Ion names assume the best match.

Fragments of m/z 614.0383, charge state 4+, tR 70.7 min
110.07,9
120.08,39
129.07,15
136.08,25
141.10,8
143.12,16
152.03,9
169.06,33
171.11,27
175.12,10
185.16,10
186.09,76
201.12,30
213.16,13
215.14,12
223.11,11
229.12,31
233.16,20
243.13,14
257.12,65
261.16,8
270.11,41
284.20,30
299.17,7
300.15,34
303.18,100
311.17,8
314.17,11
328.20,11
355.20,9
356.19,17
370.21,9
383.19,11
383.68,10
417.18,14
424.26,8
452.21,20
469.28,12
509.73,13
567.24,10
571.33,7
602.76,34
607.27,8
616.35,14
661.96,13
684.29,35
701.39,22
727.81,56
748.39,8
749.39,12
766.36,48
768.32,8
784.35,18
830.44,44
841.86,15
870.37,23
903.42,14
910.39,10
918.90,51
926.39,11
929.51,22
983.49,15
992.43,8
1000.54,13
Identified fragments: y1 +R at 175.12, y2 +Q at 303.18, y6 at 766.36, y6^2+ at 383.68, y7 +H at 903.42, y8^2+ +D at 509.73, y9^2+ +D at 567.24, y10^2+ +A at 602.76, y11^2+ +Y at 684.29, y12^2+ +S at 727.81, y13^2+ +L at 784.35, y14^2+ +D at 841.86, y15^2+ +G at 870.37, y16^2+ +P at 918.90, y17^2+ +F at 992.43, y17^3+ at 661.96, b2 +GQ at 186.09, b3 +A at 257.12, b4 +V at 356.19, b5 +L at 469.28, b6 +F at 616.35, y16-NH3^2+ at 910.39, b2-NH3 at 169.06, a4 at 328.20, int. AV-CO at 143.12, int. AV at 171.11, int. VL-CO at 185.16, int. LS at 201.12, int. VL at 213.16, int. LF-CO at 233.16, int. LF at 261.16, int. PGD at 270.11, int. AVL at 284.20, int. QAV at 299.17, int. PGDL at 383.19, int. FPGD at 417.18, immonium H at 110.07, immonium F at 120.08, immonium Y at 136.08
Peptide call: GQAVLFPGDLSYADDHPNHDQR via the M+1 peak - 90%
Chemical formula: C106H154N32O36 | Matched intensity: 73% | Bond coverage: 17 of 21 | Residues whose order the peaks leave open: G1-Q2, P17-D20
Likely interfering peptide: DLAVEGNEIIR [z=2] - b2 at 229.12, b3 at 300.15, y6 at 701.39, y7 at 830.44, y8 at 929.51, y9 at 1000.54

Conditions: The analysed material came from Arabidopsis thaliana. Conditions of this sample: strain: Columbia-0; genotype: wild type. The peptides result from digestion with trypsin. Spectra were acquired by HCD fragmentation; the instrument was Q Exactive HF.